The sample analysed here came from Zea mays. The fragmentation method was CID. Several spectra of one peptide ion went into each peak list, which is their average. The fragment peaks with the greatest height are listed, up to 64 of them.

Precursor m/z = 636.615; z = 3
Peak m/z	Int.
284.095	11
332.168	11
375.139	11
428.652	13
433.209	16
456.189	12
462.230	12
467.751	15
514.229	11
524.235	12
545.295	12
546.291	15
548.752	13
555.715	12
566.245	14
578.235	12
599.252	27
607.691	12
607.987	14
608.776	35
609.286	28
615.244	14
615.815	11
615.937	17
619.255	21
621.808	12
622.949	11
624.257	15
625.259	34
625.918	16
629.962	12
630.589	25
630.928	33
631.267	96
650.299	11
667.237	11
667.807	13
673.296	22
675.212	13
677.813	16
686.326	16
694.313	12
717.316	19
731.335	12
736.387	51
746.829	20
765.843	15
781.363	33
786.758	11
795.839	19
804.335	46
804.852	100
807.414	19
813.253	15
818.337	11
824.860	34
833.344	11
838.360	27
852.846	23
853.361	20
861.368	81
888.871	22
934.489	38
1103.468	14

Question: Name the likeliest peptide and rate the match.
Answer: WNDFEIQHGNEDTFR - very high, 99%

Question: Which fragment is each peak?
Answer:
- b2-NH3, 284.10
- b9-NH3^2, 555.72
- y10^2, 608.78
- y10^2 M+1, 609.29
- precursor-H2O^3, 630.59
- precursor-NH3^3, 630.93
- y11^2, 673.30
- b5-NH3, 675.21
- y12^2, 746.83
- y13-NH3^2, 795.84
- y13^2, 804.34
- y7, 838.36
- y14-NH3^2, 852.85
- y14-NH3^2 M+1, 853.36
- y14^2, 861.37
- y9, 1103.47

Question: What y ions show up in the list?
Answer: y7, y9, y10, y11, y12, y13 and y14.

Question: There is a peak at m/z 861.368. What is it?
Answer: m/z: 861.368 | Ion: y14^2 | Description: the last 14 residues (NDFEIQHGNEDTFR), charge 2+